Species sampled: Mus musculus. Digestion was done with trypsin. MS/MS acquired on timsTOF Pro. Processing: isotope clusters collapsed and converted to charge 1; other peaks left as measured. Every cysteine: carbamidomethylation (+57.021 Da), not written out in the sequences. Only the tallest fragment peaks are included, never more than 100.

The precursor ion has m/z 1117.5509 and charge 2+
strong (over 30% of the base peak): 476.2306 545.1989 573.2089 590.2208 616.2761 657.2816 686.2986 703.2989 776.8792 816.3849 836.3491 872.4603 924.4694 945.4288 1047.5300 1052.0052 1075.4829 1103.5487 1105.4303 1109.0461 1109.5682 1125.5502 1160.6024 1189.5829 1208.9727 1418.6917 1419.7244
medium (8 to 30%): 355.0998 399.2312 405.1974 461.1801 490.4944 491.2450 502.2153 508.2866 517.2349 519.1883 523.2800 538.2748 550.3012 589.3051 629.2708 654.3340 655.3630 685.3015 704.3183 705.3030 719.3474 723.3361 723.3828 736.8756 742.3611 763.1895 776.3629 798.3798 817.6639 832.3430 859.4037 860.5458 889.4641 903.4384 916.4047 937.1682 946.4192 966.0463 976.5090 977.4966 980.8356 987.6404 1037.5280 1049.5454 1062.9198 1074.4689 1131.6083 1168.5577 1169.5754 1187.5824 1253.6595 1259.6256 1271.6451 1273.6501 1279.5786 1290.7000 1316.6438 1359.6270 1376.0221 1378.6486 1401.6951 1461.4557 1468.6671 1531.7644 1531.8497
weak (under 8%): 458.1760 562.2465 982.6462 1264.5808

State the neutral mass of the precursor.
The expression (m/z − 1.00728) × 2 evaluates to 2233.087 Da.

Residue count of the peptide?
21 residues.

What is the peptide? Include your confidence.
SAACEALLEEIATNTAIAEEK, 99%

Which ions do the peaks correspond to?
m/z 405.1974: y3
m/z 476.2306: y4
m/z 589.3051: y5
m/z 976.5090: y9
m/z 1047.5300: y10
m/z 1160.6024: y11
m/z 1418.6917: y13
m/z 1531.7644: y14
m/z 519.1883: b5
m/z 590.2208: b6
m/z 703.2989: b7
m/z 816.3849: b8
m/z 945.4288: b9
m/z 1074.4689: b10
m/z 1187.5824: b11
m/z 1359.6270: b13
m/z 1271.6451: y12-H2O
m/z 1401.6951: y13-NH3
m/z 685.3015: b7-H2O
m/z 798.3798: b8-H2O
m/z 1109.0461: parent-NH3 2+

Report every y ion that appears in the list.
y3, y4, y5, y9, y10, y11, y13 and y14.

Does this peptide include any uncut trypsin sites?
No, none.

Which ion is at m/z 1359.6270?
m/z 1359.6270 is b13: the first 13 residues (SAACEALLEEIAT), charge 1+.